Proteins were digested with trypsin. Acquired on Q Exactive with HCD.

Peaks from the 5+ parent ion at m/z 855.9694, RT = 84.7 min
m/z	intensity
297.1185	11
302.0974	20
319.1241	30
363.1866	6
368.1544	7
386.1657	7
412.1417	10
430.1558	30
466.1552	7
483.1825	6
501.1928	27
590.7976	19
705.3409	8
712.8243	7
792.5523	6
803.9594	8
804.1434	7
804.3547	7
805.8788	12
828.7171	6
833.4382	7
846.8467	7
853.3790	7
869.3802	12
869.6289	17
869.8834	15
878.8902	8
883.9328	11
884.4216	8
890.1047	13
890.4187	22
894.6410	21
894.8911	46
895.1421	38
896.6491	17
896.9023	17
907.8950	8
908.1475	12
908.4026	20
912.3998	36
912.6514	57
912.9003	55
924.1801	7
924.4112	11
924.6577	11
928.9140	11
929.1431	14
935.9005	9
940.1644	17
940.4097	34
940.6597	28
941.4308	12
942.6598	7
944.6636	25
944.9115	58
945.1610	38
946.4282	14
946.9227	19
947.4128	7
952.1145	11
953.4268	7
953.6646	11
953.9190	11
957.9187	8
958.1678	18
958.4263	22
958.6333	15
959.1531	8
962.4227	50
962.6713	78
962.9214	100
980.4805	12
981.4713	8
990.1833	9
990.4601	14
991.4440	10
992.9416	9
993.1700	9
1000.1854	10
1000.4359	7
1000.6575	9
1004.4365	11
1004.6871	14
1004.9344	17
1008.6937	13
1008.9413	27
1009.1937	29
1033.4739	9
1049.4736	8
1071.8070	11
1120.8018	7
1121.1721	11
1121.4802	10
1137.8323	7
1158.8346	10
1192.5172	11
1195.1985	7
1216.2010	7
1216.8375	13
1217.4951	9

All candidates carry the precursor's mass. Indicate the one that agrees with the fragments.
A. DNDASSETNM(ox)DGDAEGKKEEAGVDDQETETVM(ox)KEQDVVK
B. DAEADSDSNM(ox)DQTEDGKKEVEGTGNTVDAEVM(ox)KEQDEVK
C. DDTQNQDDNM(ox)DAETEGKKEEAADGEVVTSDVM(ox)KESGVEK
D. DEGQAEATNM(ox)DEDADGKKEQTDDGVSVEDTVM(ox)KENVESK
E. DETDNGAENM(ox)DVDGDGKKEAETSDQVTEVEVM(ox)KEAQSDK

DEGQAEATNM(ox)DEDADGKKEQTDDGVSVEDTVM(ox)KENVESK, listed as D.

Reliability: 99%
What each peak is: 363.19 = y3 | 705.34 = y6 | 833.44 = y7 | 980.48 = y8 | 590.80 = y10^2 | 712.82 = y12^2 | 805.88 = y14^2 | 883.93 = y16^2 | 941.43 = y17^2 | 1049.47 = y19^2 | 890.10 = y24^3 | 952.11 = y26^3 | 990.46 = y27^3 | 1033.47 = y28^3 | 1071.81 = y29^3 | 1120.80 = y30^3 | 1158.83 = y31^3 | 1192.52 = y32^3 | 1216.20 = y33^3 | 302.10 = b3 | 430.16 = b4 | 501.19 = b5 | 412.14 = b4-H2O | 483.18 = b5-H2O